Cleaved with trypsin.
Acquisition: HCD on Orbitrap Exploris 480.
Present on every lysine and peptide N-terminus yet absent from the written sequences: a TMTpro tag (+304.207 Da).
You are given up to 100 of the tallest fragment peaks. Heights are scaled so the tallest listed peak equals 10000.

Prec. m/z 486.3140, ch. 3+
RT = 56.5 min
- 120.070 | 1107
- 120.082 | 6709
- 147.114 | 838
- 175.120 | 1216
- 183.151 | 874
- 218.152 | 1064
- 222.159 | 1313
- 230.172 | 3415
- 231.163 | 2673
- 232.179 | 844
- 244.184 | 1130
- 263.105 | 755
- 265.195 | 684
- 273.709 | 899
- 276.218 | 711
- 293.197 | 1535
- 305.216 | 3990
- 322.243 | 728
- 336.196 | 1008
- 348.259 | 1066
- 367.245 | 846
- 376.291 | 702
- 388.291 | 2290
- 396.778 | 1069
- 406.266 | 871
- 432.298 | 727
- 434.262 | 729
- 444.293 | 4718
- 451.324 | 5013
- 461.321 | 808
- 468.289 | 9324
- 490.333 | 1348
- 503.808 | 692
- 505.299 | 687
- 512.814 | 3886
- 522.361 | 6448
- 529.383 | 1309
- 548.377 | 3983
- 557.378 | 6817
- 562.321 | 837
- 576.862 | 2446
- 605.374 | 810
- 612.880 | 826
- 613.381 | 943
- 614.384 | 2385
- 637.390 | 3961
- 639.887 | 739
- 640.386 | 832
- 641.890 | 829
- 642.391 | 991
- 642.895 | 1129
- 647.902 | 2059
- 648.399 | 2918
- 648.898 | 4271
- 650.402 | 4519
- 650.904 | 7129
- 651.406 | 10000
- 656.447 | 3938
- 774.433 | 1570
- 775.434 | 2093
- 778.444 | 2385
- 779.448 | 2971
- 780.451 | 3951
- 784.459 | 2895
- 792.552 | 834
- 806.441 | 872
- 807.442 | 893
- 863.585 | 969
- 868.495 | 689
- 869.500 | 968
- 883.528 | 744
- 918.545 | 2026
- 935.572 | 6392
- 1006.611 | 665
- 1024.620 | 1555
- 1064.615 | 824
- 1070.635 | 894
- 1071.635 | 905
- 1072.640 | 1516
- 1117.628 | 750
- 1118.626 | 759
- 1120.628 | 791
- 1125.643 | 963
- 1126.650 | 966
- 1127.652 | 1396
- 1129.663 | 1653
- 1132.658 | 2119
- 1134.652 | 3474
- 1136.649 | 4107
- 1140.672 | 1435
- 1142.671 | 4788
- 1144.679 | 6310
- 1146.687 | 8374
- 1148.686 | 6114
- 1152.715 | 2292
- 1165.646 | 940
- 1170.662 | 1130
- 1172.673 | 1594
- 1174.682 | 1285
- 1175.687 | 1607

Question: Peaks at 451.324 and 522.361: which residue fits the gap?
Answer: The residue mass of alanine (A) is 71.037, which matches the gap of 71.037.

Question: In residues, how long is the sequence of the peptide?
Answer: Residues: 7.

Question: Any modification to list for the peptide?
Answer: None to report.

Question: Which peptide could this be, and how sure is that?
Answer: RIVFDAK [0.99]

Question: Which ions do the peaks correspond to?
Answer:
451.324,y1
522.361,y2
637.390,y3
784.459,y4
883.528,y5
461.321,b1
231.163,b1 2+
935.572,b5
468.289,b5 2+
1006.611,b6
503.808,b6 2+
557.378,b2-NH3
656.447,b3-NH3
918.545,b5-NH3
120.082,immonium F
305.216,whole tag

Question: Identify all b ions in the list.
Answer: b1, b5 and b6.